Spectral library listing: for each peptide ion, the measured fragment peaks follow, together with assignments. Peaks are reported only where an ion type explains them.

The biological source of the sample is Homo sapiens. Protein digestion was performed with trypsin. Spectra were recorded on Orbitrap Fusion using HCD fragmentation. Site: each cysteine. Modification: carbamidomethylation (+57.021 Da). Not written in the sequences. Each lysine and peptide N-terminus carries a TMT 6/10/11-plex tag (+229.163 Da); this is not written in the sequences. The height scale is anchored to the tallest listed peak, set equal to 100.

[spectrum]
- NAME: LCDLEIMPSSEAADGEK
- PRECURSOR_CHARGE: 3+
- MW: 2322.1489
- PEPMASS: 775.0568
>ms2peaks
(1219.603, 9) [y10]
(1104.559, 21) [b7]
(973.518, 35) [b6]
(860.437, 60) [b5]
(832.443, 6) [a5]
(819.438, 10) [y6]
(748.402, 15) [y5]
(731.394, 9) [b4]
(618.309, 17) [b3]
(562.340, 25) [y3]
(376.275, 100) [y1]
(343.253, 6) [b1]
(244.093, 17) [int ADG]
(230.170, 91) [intact tag]
Probability: 0.98

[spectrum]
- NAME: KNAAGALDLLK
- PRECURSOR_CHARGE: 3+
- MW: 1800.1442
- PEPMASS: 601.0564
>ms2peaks
(1199.713, 11) [b8]
(1029.645, 6) [y8]
(971.601, 6) [b6]
(717.474, 21) [y4]
(656.901, 10) [b9(2+)]
(542.849, 8) [b7(2+)]
(489.360, 34) [y2]
(486.305, 31) [b6(2+)]
(450.786, 29) [b5(2+)]
(422.276, 15) [b4(2+)]
(386.758, 16) [b3(2+)]
(376.275, 89) [y1]
(351.240, 11) [b2(2+)]
(230.170, 100) [intact tag]
Probability: 0.99

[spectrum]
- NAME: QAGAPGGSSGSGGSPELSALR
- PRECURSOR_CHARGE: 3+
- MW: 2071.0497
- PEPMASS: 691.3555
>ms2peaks
(1217.610, 4) [y13]
(1130.580, 10) [y12]
(1112.569, 3) [y12-H2O]
(1073.555, 11) [y11]
(986.525, 20) [y10]
(942.484, 4) [b9]
(929.503, 14) [y9]
(872.479, 8) [y8]
(855.450, 9) [b8]
(837.442, 4) [b8-H2O]
(827.453, 3) [a8]
(785.450, 42) [y7]
(768.421, 19) [b7]
(711.397, 10) [b6]
(688.395, 9) [y6]
(609.306, 11) [y13(2+)]
(559.352, 18) [y5]
(557.323, 100) [b4]
(529.329, 23) [a4]
(486.285, 29) [b3]
(446.271, 9) [y4]
(429.265, 9) [b2]
(393.229, 9) [y7(2+)]
(384.713, 3) [y7-NH3(2+)]
(359.237, 6) [y3]
(358.227, 10) [b1]
(299.135, 6) [int PGGS]
(271.177, 3) [y2-NH3]
(230.169, 28) [intact tag]
(227.102, 10) [int PE]
(212.102, 14) [int PGG]
(202.081, 6) [int GGS]
(199.107, 6) [int PE-CO]
(184.071, 3) [int GGS-H2O]
(175.118, 18) [y1]
(155.081, 9) [int PG]
(145.061, 8) [int GS]
Probability: 0.99